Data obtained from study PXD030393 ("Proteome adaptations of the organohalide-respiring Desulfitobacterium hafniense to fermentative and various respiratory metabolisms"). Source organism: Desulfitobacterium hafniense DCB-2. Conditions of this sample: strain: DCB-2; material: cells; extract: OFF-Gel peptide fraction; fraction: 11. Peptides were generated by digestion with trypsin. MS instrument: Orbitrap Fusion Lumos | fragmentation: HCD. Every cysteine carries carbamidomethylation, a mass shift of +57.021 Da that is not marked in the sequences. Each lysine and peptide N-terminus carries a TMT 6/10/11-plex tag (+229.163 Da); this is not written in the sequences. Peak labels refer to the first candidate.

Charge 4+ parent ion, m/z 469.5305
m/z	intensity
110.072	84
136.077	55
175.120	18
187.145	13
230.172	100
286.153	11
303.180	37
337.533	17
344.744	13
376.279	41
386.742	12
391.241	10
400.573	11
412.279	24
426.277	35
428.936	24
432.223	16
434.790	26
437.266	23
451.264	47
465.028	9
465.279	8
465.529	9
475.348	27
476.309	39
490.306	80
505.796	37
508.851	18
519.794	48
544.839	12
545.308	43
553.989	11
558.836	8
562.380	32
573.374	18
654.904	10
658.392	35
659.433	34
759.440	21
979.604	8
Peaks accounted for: y1 175.120, y2 303.180, y3 432.223, y4 545.308, y5 658.392, y6 759.440, b2++ 344.744, b3++ 426.277, b4 979.604, b4++ 490.306, b5++ 558.836, y2-NH3 286.153, parent-H2O++++ 465.028, Imm-H 110.072, Imm-Y 136.077, cleaved tag 230.172, parent-H2O++++ iso1 465.279, parent-H2O++++ iso2 465.529
Candidates, best first:
1) KTYQHTLLEQR | very strong
PTMs: only the fixed ones; Formula: C78[13C]8H141N21[15N]2O23; Theoretical neutral mass: 1874.0780 Da; Backbone bonds with an ion: 9 of 10; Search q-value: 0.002; Protein's organism: Desulfitobacterium hafniense; Order taken from the database: K1-T2